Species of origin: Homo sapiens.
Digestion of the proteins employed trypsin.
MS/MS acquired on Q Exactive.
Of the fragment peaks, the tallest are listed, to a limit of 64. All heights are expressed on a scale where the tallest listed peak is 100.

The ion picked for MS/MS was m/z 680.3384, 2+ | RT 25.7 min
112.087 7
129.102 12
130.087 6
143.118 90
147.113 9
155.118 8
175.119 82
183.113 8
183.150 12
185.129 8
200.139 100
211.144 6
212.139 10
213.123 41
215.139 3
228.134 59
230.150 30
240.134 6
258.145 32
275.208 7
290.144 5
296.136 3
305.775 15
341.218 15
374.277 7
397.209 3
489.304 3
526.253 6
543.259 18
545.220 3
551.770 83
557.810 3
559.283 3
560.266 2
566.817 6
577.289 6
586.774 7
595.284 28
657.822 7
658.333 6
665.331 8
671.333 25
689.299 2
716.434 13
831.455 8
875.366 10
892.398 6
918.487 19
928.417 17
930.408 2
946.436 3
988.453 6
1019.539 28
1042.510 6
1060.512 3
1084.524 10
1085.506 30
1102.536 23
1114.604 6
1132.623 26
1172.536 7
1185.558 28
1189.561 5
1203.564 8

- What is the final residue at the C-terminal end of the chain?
  R, arginine.

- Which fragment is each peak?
  175.119 y1, 290.144 y2, 577.289 y4, 892.398 y7, 1102.536 y9, 551.770 y9^2+, 1189.561 y10, 595.284 y10^2+, 258.145 b2, 1185.558 b10, 559.283 y4-H2O, 560.266 y4-NH3, 689.299 y5-NH3, 875.366 y7-NH3, 988.453 y8-NH3, 1084.524 y9-H2O, 1085.506 y9-NH3, 543.259 y9-NH3^2+, 1172.536 y10-NH3, 586.774 y10-NH3^2+, 240.134 b2-H2O, 143.118 a1, 230.150 a2, 671.333 parent-H2O^2+, 183.150 PL-CO internal, 211.144 PL internal, 397.209 PLGE internal, 526.253 PLGEE internal, 112.087 imm R-NH3

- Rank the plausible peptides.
  [+57.0215]-LSPLGEEMRDR
How sure: 85%
Close rivals: none of these (15%)

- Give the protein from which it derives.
  Apolipoprotein A-I (APOA1, P02647), residues 165 to 175.

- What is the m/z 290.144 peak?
  The ion observed at m/z 290.144 is y2. It represents the last 2 residues (DR), charge 1+.

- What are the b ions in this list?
  b2 and b10.